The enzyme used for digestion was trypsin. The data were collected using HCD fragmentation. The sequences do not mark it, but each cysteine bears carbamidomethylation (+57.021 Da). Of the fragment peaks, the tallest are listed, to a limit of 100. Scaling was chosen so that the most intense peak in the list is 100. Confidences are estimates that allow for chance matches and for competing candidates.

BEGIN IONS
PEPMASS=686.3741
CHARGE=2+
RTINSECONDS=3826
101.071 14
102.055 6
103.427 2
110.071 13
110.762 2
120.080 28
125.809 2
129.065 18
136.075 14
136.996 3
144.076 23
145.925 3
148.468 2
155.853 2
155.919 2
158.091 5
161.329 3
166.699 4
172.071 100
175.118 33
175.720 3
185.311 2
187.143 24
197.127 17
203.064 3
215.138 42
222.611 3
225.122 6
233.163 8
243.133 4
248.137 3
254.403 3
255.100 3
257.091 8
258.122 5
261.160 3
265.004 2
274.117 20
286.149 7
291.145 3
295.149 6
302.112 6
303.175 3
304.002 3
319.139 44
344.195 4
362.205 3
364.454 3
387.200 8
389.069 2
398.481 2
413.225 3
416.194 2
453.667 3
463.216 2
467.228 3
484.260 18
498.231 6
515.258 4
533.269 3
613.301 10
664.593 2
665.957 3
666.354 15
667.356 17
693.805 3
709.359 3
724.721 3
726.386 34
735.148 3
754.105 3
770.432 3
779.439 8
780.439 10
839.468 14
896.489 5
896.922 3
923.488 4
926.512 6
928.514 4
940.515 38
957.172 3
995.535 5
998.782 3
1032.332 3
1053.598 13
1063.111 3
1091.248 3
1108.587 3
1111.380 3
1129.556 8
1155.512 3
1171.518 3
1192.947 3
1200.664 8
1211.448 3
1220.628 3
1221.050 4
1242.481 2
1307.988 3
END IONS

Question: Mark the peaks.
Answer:
  172.071 b1
  319.139 b2
  215.138 internal-IT
  940.515 y8
  726.386 y6
  175.118 y1
  120.080 F immonium
  187.143 internal-IT-CO
  144.076 a1
  484.260 y4
  197.127 internal-IT-H2O
  839.468 y7
  101.071 Q immonium
  1053.598 y9
  110.071 H immonium
  613.301 y5
  233.163 internal-FI-CO
  1200.664 y10
  225.122 internal-LE-H2O
  102.055 E immonium
  295.149 y2-NH3
  302.112 b2-NH3
  158.091 y1-NH3
  515.258 b4-H2O
  243.133 internal-LE
  923.488 y8-NH3
  344.195 internal-FIT-H2O
  533.269 b4
  709.359 y6-NH3
  362.205 internal-FIT
  261.160 internal-FI
  291.145 a2
  413.225 y3

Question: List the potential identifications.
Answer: [+43.0058]-QFITILEATHR (almost certain)

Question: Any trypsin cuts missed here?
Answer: None present.